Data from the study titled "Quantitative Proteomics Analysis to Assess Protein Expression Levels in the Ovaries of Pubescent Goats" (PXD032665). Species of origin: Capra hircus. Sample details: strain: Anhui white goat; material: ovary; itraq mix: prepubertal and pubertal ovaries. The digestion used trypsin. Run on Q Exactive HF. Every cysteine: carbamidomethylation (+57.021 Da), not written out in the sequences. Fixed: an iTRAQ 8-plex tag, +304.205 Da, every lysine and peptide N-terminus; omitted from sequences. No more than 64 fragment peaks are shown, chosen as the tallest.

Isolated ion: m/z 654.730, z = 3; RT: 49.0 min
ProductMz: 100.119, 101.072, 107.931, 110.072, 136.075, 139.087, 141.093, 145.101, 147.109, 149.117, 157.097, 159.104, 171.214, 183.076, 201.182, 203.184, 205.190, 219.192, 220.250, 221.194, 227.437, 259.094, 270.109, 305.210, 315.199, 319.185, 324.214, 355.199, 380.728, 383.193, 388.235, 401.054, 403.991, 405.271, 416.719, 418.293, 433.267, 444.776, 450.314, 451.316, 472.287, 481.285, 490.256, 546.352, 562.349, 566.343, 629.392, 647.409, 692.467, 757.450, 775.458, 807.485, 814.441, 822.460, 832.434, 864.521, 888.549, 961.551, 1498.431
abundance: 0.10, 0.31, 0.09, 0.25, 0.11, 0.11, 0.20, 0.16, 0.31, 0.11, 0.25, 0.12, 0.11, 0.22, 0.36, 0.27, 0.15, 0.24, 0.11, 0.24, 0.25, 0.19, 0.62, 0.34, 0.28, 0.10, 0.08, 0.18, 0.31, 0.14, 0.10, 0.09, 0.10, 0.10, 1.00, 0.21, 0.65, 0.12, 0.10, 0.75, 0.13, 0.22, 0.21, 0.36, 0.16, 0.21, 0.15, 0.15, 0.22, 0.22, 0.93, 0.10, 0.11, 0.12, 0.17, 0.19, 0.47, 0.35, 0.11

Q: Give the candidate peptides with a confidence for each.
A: QLTQLLPGDLQK (99%)

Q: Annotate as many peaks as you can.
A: Q immonium = 101.072, PGD internal = 270.109, intact tag = 305.210, LPGD internal = 383.193, a1+ = 405.271, b1+ = 433.267, y1+ = 451.316, y6-H2O++ = 472.287, y6++ = 481.285, b2+ = 546.352, y2-NH3+ = 562.349, b3-H2O+ = 629.392, b3+ = 647.409, y3+ = 692.467, b4-H2O+ = 757.450, b4+ = 775.458, y4+ = 807.485, y5+ = 864.521, b5+ = 888.549, y6+ = 961.551

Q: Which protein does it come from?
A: 5'-deoxynucleotidase HDDC2 (HDDC2, A0A8C2RMV2), residues 139 to 150.